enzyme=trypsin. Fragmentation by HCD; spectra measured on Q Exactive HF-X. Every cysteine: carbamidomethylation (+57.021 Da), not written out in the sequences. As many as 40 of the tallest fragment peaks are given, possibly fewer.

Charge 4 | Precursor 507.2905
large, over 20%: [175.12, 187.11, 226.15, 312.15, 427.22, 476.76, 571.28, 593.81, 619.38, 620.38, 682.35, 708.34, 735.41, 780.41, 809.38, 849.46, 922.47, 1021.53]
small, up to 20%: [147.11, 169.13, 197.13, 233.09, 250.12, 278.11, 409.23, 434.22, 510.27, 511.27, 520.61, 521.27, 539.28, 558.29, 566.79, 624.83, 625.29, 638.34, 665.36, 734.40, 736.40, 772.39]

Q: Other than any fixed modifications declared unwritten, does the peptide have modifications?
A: No, none to report.

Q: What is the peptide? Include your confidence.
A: IKPKPVDVQVITHHMQR
P(correct): 0.99

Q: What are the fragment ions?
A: [(175.12, "y1"), (434.22, "y3"), (571.28, "y4"), (708.34, "y5"), (809.38, "y6"), (922.47, "y7"), (1021.53, "y8"), (511.27, "y8^2+"), (624.83, "y10^2+"), (682.35, "y11^2+"), (780.41, "y13^2+"), (520.61, "y13^3+"), (566.79, "y9-NH3^2+"), (169.13, "int. PV-CO"), (197.13, "int. PV"), (226.15, "int. KP"), (312.15, "int. PVD"), (539.28, "int. PVDVQ")]

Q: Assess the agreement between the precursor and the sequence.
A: theoretical_mz=507.2899; error=+1.1 ppm.

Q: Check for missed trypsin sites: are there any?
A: None present.

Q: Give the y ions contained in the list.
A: y1, y3, y4, y5, y6, y7, y8, y10, y11 and y13.